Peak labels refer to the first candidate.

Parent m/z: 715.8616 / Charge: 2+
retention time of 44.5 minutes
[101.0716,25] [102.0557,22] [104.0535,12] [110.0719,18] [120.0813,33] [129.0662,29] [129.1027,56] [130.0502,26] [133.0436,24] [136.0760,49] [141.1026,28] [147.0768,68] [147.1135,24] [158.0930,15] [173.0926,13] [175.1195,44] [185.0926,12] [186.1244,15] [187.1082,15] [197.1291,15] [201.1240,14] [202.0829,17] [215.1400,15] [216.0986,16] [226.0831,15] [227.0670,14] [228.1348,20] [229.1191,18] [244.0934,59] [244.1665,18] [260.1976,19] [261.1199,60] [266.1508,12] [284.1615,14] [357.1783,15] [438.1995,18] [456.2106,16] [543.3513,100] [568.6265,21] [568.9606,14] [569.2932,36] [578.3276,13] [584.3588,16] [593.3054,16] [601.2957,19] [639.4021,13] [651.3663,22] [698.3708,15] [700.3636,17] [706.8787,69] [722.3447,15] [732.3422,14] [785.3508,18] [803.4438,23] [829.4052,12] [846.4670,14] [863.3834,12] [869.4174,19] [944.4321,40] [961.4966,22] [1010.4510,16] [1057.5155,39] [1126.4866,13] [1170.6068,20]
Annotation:
147.0768  y1 +Q
261.1199  y2 +N
601.2957  b6
700.3636  b7 +V
829.4052  b8 +E
944.4321  b9 +D
1057.5155  b10 +L
1170.6068  b11 +L
129.0662  y1-H2O
130.0502  y1-NH3
244.0934  y2-NH3
357.1783  y3-NH3
456.2106  b5-NH3
101.0716  Q immonium
102.0557  E immonium
Peptide call: SKADAQVEDLLNQ, secure
Modified residues: none
Formula: C59H99N17O24
Intensity explained: 30%
Bonds covered: 7 of 12
Residues the ladder does not order: S1-Q6

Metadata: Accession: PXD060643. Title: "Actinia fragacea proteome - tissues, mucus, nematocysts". Sample from Actinia fragacea. Proteolysis was carried out with trypsin. Spectra were recorded on Q Exactive HF using HCD fragmentation.